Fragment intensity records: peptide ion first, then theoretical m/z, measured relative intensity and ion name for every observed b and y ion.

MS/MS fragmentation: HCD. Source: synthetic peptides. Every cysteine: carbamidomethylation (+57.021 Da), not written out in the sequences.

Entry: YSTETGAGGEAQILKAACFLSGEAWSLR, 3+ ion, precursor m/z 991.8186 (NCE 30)
175.119[68.3] [y1]
251.103[19.0] [b2]
288.203[16.2] [y2]
375.235[22.3] [y3]
561.314[16.8] [y4]
632.352[34.5] [y5]
798.404[33.0] [y14 2+]
818.416[32.9] [y7]
854.946[27.1] [y15 2+]
905.448[100.0] [y8]
975.517[19.2] [y17 2+]
1011.035[36.0] [y18 2+]
1018.532[51.6] [y9]
1075.557[19.8] [y19 2+]
1104.068[24.8] [y20 2+]
1132.578[66.3] [y21 2+]
1165.600[61.3] [y10]
1168.097[38.0] [y22 2+]
1196.608[73.9] [y23 2+]
1247.131[76.0] [y24 2+]
1311.653[26.4] [y25 2+]
1325.631[71.3] [y11]
1396.668[70.2] [y12]
1405.693[20.5] [y27 2+]
1467.705[87.6] [y13]
1595.800[49.2] [y14]
1708.884[25.6] [y15]

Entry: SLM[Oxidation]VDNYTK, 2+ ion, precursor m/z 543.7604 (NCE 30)
147.113[28.3] [y1]
201.123[46.9] [b2]
248.160[20.9] [y2]
348.159[20.8] [b3]
411.224[9.3] [y3]
443.702[22.4] [y7 2+]
500.244[12.2] [y8 2+]
525.267[24.8] [y4]
640.294[51.4] [y5]
739.362[86.9] [y6]
886.398[100.0] [y7]

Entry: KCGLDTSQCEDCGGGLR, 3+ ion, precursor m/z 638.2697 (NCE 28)
175.119[12.0] [y1]
287.636[1.4] [b5 2+]
288.203[2.4] [y2]
289.133[5.8] [b2]
310.153[13.2] [y6 2+]
338.160[4.0] [b6 2+]
345.224[8.7] [y3]
367.666[7.7] [y7 2+]
381.676[4.1] [b7 2+]
402.246[22.3] [y4]
432.187[1.5] [y8 2+]
445.705[7.8] [b8 2+]
459.267[73.4] [y5]
512.203[26.1] [y9 2+]
525.721[13.0] [b9 2+]
574.265[25.8] [b5]
576.232[10.4] [y10 2+]
590.242[2.1] [b10 2+]
619.298[65.1] [y6]
619.748[2.3] [y11 2+]
647.756[5.8] [b11 2+]
675.313[35.4] [b6]
727.785[2.1] [y13 2+]
734.325[100.0] [y7]
762.345[41.0] [b7]
863.368[74.6] [y8]
890.404[50.3] [b8]
1023.398[77.3] [y9]
1050.434[9.1] [b9]
1151.457[4.6] [y10]
1179.477[6.8] [b10]
1294.504[5.3] [b11]

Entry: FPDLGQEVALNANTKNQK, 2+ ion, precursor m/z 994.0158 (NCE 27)
147.113[1.6] [y1]
245.128[11.8] [b2]
275.171[10.6] [y2]
360.155[42.2] [b3]
389.214[55.5] [y3]
473.239[33.5] [b4]
517.309[23.1] [y4]
530.261[15.9] [b5]
618.357[22.9] [y5]
658.320[35.4] [b6]
665.360[4.1] [y12 2+]
729.389[5.5] [y13 2+]
732.400[26.0] [y6]
757.900[23.8] [y14 2+]
787.362[45.9] [b7]
803.437[29.6] [y7]
814.442[94.0] [y15 2+]
856.934[10.6] [b16 2+]
871.955[67.4] [y16 2+]
886.430[47.8] [b8]
917.480[77.4] [y8]
920.482[79.7] [y17 2+]
920.963[76.4] [b17 2+]
957.468[34.3] [b9]
1030.564[53.8] [y9]
1070.552[28.2] [b10]
1101.601[100.0] [y10]
1184.595[12.9] [b11]
1200.670[48.3] [y11]
1255.632[9.4] [b12]
1329.712[30.2] [y12]
1369.675[5.6] [b13]
1457.771[9.4] [y13]
1470.722[4.4] [b14]
1514.792[26.4] [y14]
1598.817[5.7] [b15]
1627.876[4.4] [y15]
1712.860[3.9] [b16]
1742.903[7.5] [y16]

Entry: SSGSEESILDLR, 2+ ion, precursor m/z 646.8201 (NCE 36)
175.071[14.5] [b2]
175.119[13.2] [y1]
232.093[5.8] [b3]
288.203[100.0] [y2]
319.125[3.3] [b4]
403.230[13.9] [y3]
448.167[1.4] [b5]
516.314[17.9] [y4]
577.210[0.8] [b6]
629.398[11.6] [y5]
664.242[0.5] [b7]
716.430[36.0] [y6]
777.326[0.2] [b8]
845.473[25.8] [y7]
974.515[12.6] [y8]
1061.547[7.2] [y9]
1118.569[13.3] [y10]
1205.601[0.5] [y11]

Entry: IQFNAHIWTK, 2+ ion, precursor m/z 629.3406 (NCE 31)
147.113[31.7] [y1]
242.150[80.1] [b2]
248.160[36.6] [y2]
389.218[9.8] [b3]
434.240[41.9] [y3]
435.235[11.2] [y7 2+]
508.769[12.0] [y8 2+]
547.324[25.2] [y4]
572.799[18.6] [y9 2+]
574.298[3.8] [b5]
684.383[27.1] [y5]
711.357[17.7] [b6]
755.420[23.9] [y6]
824.441[5.5] [b7]
869.463[34.5] [y7]
1010.521[3.7] [b8]
1016.531[100.0] [y8]
1144.590[6.8] [y9]

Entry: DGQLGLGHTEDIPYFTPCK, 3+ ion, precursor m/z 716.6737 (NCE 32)
147.113[14.5] [y1]
173.056[17.5] [b2]
301.114[34.3] [b3]
307.143[17.6] [y2]
404.196[100.0] [y3]
408.191[4.8] [y6 2+]
456.718[16.1] [y7 2+]
505.244[22.3] [y4]
513.260[3.0] [y8 2+]
652.312[24.8] [y5]
815.376[19.2] [y6]
867.911[4.3] [y15 2+]
912.428[39.8] [y7]
1123.501[27.3] [b11]
1236.585[5.7] [b12]

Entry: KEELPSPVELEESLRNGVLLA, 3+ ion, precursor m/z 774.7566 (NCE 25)
203.139[81.7] [y2]
316.223[20.0] [y3]
500.271[10.4] [b4]
505.264[9.2] [b9 2+]
561.806[6.8] [b10 2+]
626.327[8.7] [b11 2+]
684.356[10.6] [b6]
690.848[6.9] [b12 2+]
734.364[5.7] [b13 2+]
868.957[23.1] [b15 2+]
880.477[6.0] [b8]
925.978[4.3] [b16 2+]
954.489[19.8] [b17 2+]
1004.023[65.0] [b18 2+]
1009.520[7.9] [b9]
1060.565[100.0] [b19 2+]

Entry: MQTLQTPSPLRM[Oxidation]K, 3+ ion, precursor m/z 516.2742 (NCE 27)
147.113[6.0] [y1]
260.106[26.7] [b2]
330.697[5.3] [y5 2+]
361.154[7.3] [b3]
422.739[9.8] [y7 2+]
450.249[1.2] [y3]
473.263[10.6] [y8 2+]
474.238[2.3] [b4]
537.292[14.0] [y9 2+]
593.834[20.7] [y10 2+]
602.297[2.6] [b5]
644.358[100.0] [y11 2+]
660.386[13.0] [y5]
703.344[1.8] [b6]
708.387[20.3] [y12 2+]
747.418[4.2] [y6]
844.471[27.5] [y7]
945.519[8.9] [y8]
1073.577[3.4] [y9]

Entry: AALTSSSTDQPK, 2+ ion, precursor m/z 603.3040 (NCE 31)
143.081[15.7] [b2]
147.113[15.2] [y1]
244.166[24.1] [y2]
256.166[32.9] [b3]
357.213[20.5] [b4]
372.224[11.5] [y3]
475.725[6.8] [y9 2+]
532.267[11.9] [y10 2+]
588.299[12.2] [y5]
675.331[21.2] [y6]
762.363[45.7] [y7]
849.395[100.0] [y8]
950.443[95.6] [y9]
1063.527[9.7] [y10]

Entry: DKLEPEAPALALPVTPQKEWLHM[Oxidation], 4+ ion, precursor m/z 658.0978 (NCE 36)
166.053[46.5] [y1]
244.129[16.4] [b2]
303.112[43.4] [y2]
357.213[5.4] [b3]
392.198[8.3] [b7 2+]
416.196[10.6] [y3]
440.724[14.1] [b8 2+]
461.236[17.3] [y11 3+]
476.243[8.9] [b9 2+]
486.256[32.5] [b4]
532.785[12.1] [b10 2+]
542.766[36.1] [y8 2+]
560.304[5.8] [y14 3+]
568.303[14.9] [b11 2+]
583.309[17.5] [b5]
593.290[39.4] [y9 2+]
602.276[10.2] [y4]
616.334[8.8] [y16 3+]
691.350[100.0] [y11 2+]
712.351[31.6] [b6]
731.318[5.9] [y5]
747.892[21.3] [y12 2+]
783.388[65.6] [b7]
839.953[9.2] [y14 2+]
859.413[10.9] [y6]
875.471[9.4] [y15 2+]
951.478[39.8] [b9]
1064.562[13.3] [b10]
1084.524[28.8] [y8]
1135.599[13.8] [b11]
1185.572[7.4] [y9]
1381.693[5.3] [y11]